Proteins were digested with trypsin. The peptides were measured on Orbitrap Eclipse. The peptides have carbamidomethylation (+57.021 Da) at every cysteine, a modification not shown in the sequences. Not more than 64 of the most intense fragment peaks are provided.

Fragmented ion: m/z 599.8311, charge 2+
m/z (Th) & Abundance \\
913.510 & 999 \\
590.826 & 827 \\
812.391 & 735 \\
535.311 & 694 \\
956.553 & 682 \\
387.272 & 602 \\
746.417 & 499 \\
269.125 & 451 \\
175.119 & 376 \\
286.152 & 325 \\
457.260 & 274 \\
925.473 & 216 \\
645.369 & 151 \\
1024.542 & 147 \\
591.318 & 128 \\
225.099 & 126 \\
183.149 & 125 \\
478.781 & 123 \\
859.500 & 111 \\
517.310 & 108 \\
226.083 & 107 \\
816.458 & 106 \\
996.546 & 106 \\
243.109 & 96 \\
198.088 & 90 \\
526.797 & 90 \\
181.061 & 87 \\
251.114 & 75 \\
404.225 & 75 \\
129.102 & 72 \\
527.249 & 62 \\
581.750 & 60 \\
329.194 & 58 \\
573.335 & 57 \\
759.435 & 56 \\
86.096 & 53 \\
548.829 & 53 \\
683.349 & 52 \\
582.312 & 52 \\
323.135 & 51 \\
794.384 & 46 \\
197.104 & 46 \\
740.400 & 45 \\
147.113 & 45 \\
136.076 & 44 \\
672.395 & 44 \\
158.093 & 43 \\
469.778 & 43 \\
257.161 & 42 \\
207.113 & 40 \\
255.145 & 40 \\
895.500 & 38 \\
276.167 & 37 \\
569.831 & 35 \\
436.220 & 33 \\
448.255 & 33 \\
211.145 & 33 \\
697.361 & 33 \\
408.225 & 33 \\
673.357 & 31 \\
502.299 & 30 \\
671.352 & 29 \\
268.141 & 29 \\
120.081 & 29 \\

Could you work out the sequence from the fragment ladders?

From precursor m/z 599.8311 and charge 2+, the neutral mass comes to 1197.648 Da.

Reading the y ions from the C-terminus, with water plus a proton (19.018) as the start:
y1 175.119: +156.101 = R
y3 387.272: +212.153 = a gap consistent with L/I + V
y4 502.299: +115.027 = D
y5 573.335: +71.036 = A
y7 759.435: +186.100 = a gap consistent with S + V
y8 816.458: +57.023 = G
y9 913.510: +97.052 = P
From the final y ion to the whole peptide (MH+): 285.14 = a gap consistent with E + R, or V + W

In the b series, reading runs from the N-terminus and begins at a proton (1.007):
b2 286.152: +285.145 = a gap consistent with E + R, or V + W
b(n) 697.361: +411.209 = an open gap
b(n) 812.391: +115.030 = D
b(n) 925.473: +113.082 = L/I
b(n) 1024.542: +99.069 = V
MH+ - H2O - last b ion: 156.10 = R

Partial sequence: [gap 285.145]PG[gap 186.100]ADLVR. L = Leu or Ile.

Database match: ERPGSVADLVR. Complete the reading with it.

ER accounts for the 285.145 gap (calc. 285.144).
SV accounts for the 186.100 gap (calc. 186.100).
Peptide mass: 1197.647 Da (calculated).

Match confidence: 99%
Assigned peaks: 86.096 immonium L/I, 158.093 y1-NH3, 175.119 y1, 257.161 y2-NH3, 268.141 b2-H2O, 269.125 b2-NH3, 286.152 b2, 387.272 y3, 448.255 y9-H2O++, 457.260 y9++, 502.299 y4, 526.797 y10-NH3++, 527.249 int. PGSVAD, 535.311 y10++, 573.335 y5, 590.826 precursor-H2O++, 591.318 precursor-NH3++, 697.361 b7, 759.435 y7, 794.384 b8-H2O, 812.391 b8, 816.458 y8, 895.500 y9-H2O, 913.510 y9, 925.473 b9, 996.546 a10, 1024.542 b10